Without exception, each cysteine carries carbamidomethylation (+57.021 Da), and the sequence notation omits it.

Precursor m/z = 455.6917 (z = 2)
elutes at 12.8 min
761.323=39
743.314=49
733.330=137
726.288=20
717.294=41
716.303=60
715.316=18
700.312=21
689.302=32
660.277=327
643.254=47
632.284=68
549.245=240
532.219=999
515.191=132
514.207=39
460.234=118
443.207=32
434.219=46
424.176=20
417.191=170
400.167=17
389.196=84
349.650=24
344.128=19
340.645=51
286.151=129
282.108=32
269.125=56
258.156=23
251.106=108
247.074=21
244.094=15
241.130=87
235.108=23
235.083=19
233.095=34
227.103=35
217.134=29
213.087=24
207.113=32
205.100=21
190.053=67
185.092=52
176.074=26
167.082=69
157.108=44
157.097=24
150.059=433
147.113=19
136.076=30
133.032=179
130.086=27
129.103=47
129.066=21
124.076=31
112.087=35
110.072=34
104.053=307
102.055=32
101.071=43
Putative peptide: REMDQTM [98%]
Modifications: none
Molecular formula: C34H59N11O14S2
Calculated mass: 909.3684 Da
Bond coverage: 5 of 6
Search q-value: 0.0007
From protein: UMP-CMP kinase (Cmpk1, Q9DBP5)
Observed mass: 909.369 Da
Cleavage: one end was not made by the enzyme
Ions assigned: 150.06 is y1, 251.11 is y2, 286.15 is b2, 417.19 is b3, 532.22 is b4, 660.28 is b5, 761.32 is b6, 233.10 is y2-H2O, 269.13 is b2-NH3, 400.17 is b3-NH3, 514.21 is b4-H2O, 515.19 is b4-NH3, 643.25 is b5-NH3, 743.31 is b6-H2O, 258.16 is a2, 389.20 is a3, 632.28 is a5, 733.33 is a6, 244.09 is int DQ, 247.07 is int MD, 101.07 is Imm-Q, 102.06 is Imm-E, 104.05 is Imm-M, 112.09 is Imm-R-NH3

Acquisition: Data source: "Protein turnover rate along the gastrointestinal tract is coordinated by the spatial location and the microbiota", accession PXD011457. Taxonomy: Mus musculus. Experimental condition: treatment: germ-free. Protease: trypsin. Fragmentation type: HCD.